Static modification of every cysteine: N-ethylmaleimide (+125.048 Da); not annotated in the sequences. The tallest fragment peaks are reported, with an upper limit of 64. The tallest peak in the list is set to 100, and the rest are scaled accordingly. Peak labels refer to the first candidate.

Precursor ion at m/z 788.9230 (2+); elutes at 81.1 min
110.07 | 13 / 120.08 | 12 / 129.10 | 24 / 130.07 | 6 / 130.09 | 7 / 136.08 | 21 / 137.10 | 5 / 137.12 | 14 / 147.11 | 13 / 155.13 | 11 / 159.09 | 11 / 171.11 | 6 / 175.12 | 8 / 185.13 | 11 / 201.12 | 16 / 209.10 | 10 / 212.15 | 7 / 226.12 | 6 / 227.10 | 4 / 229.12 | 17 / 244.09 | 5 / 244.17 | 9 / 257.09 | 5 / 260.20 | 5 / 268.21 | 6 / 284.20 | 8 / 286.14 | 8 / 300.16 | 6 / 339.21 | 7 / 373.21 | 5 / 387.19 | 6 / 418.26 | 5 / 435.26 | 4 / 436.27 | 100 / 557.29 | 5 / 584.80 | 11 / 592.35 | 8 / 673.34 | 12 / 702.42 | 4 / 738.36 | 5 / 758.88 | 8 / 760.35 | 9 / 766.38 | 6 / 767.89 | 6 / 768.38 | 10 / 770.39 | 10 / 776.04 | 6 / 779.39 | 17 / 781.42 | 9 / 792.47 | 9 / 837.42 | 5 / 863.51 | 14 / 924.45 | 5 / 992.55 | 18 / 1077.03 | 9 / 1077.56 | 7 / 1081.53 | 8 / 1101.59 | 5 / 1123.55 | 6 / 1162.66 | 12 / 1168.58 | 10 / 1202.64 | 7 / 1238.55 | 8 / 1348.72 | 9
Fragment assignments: y1 +K[+8.0142] = 155.13, y3 +PS = 339.21, y4 +P = 436.27, y6 +GV = 592.35, y8 +SI = 792.47, y9 +A = 863.51, y10 +E = 992.55, y12 +GL = 1162.66, y14 +GE = 1348.72, b2 +VE = 229.12, b3 +G = 286.14, y1-H2O = 137.12, y4-H2O = 418.26, a2 = 201.12, int. GEG = 244.09, int. EGL = 300.16
Best match: VEGEGLEASIGVPPSK[+8.0142]
Posterior probability: 99%
Could also be: nothing close
Calculated mass: 1575.8236 Da
Error: +5.0 ppm
Explained intensity: 39%
From protein: Adipocyte plasma membrane-associated protein Hemomucin (Hmu, Q9VB46)
Position in protein: 423-438
Measured neutral mass: 1575.831 Da
Residues whose order the peaks leave open: V1-E2, G5-L6, S9-I10, G11-V12, P14-S15

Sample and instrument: The sample derives from Drosophila melanogaster. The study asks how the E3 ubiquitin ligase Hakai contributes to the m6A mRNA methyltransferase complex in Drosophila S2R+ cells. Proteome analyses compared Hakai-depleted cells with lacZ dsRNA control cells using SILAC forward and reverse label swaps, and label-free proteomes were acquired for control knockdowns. Conditions of this sample: strain: S2R+; material: cells; silac mix: Hakai knockdown (heavy) vs lacZ control knockdown (light), forward. Enzymatic digestion was performed using trypsin. How were the spectra acquired? On Q Exactive Plus, using HCD.